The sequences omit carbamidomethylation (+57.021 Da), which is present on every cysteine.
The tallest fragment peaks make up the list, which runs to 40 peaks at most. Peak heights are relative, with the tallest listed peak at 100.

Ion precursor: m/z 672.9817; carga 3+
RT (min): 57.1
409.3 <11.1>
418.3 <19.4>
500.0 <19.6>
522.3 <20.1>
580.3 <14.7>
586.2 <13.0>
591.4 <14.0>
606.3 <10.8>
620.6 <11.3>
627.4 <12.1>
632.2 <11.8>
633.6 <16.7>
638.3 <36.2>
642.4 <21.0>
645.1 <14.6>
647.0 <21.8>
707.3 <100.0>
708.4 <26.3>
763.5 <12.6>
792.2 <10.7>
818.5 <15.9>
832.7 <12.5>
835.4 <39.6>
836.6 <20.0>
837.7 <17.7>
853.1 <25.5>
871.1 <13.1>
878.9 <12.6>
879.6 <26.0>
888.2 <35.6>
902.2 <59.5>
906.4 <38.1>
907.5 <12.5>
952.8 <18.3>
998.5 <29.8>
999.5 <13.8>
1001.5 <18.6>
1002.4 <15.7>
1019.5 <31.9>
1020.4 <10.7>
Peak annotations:
y4	522.3
y6 +GQ	707.3
y7 +Q	835.4
y7^2	418.3
y8 +Y	998.5
y8^2	500.0
y15^2	888.2
y16^2 +E	952.8
b5	606.3
b8 +AND	906.4
b9 +L	1019.5
b9-H2O	1001.5
b11-H2O^2	647.0
b15^2 or y15-H2O^2	878.9
y6 13C	708.4
b8 13C	907.5
y8 13C	999.5
b9 13C	1020.4
Putative IDs:
1. LETFDANDLYQGQNFNK	99%
Formula: C89H129N23O31
Intensity explained: 54%
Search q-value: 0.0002
Precursor neutral mass: 2015.923 Da

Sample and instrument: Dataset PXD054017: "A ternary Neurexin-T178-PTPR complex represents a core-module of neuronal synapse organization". The study covers Mus musculus and Rattus norvegicus. Recorded for this sample: material: brain membrane fraction; treatment: affinity purification with anti-GBRA1; method: Orbitrap Elite, CID top10. The peptides come from proteins digested with trypsin. Expect fragment mass errors of up to 0.5 m/z.